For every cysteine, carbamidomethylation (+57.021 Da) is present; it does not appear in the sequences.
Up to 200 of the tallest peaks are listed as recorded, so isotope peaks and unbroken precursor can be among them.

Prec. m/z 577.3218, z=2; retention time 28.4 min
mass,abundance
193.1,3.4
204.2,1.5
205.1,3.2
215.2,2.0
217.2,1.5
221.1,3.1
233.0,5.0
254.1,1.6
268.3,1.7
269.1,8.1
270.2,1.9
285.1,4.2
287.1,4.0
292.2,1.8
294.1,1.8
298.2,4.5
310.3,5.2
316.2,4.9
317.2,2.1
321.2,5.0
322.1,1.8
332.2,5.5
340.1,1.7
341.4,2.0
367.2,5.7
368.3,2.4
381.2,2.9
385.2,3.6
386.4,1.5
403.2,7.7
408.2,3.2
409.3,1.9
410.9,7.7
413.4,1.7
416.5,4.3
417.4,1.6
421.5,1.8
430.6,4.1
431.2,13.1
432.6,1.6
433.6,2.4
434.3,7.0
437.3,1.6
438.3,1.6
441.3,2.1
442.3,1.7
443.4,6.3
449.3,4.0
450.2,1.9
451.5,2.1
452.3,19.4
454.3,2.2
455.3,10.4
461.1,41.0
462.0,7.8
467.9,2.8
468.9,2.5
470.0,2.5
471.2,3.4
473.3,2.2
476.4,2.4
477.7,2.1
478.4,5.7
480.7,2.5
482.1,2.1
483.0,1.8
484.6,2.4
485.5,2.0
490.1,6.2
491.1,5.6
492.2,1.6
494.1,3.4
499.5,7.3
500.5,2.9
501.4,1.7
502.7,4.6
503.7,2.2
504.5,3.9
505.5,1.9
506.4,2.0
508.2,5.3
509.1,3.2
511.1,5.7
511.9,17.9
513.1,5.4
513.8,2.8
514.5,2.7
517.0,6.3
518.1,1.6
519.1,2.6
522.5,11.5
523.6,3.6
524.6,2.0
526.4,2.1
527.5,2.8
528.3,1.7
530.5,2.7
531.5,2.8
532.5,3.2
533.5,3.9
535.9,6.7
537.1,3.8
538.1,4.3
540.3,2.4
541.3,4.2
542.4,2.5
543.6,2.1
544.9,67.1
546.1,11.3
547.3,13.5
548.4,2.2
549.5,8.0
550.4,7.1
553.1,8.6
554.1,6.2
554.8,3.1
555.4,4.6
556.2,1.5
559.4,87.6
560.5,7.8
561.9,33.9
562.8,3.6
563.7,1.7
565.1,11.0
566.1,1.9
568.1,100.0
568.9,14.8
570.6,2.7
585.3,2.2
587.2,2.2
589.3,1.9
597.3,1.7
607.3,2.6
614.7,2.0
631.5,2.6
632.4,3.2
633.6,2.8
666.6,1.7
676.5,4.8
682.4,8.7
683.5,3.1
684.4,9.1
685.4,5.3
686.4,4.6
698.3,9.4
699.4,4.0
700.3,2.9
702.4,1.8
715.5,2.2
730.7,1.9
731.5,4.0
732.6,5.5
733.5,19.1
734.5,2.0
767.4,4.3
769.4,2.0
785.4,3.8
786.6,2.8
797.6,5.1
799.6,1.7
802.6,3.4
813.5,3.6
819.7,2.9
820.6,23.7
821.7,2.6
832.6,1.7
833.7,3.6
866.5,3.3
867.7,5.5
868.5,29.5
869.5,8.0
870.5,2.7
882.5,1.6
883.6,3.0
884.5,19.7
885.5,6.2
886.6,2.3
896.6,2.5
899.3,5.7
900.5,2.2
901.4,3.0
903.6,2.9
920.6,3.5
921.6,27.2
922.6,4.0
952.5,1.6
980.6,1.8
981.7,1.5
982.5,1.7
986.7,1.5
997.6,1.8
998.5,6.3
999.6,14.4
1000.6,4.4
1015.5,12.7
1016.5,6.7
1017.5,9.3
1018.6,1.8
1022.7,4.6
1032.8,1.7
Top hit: MTTSGEIIR[Label:13C(6)15N(4)]K[Label:13C(6)15N(2)]
Confidence: 99%
Calculated monoisotopic mass: 1152.6292 Da
Intensity explained: 26%
Protein match: ribonucleoside-diphosphate reductase (nrdF, A0A0H3K6R4)
Taxon: Staphylococcus aureus
Measured neutral mass: 1152.629 Da
Peak identities: p-H2O++ = 568.1, y8++ = 461.1, y8 = 921.6, y7 = 820.6, y8-H2O++ = 452.3, y6 = 733.5, y9++ = 511.9, b9 = 999.6, b4-H2O = 403.2, y3 = 434.3, y2 = 321.2, b3-H2O = 316.2, y5 = 676.5, y9 = 1022.7, b9 iso1 = 1000.6, y8 iso1 = 922.6, y8-H2O = 903.6, y7 iso1 = 821.7, b6 = 607.3, b2-H2O = 215.2, y6 iso1 = 734.5

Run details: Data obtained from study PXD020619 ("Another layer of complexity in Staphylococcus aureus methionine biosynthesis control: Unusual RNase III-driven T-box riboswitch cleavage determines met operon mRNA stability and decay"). The sample material stems from Staphylococcus aureus subsp. aureus str. Newman. Proteins were proteolysed with trypsin. Which fragmentation method? CID. Fragment masses are of low resolution, good to about 0.5 m/z.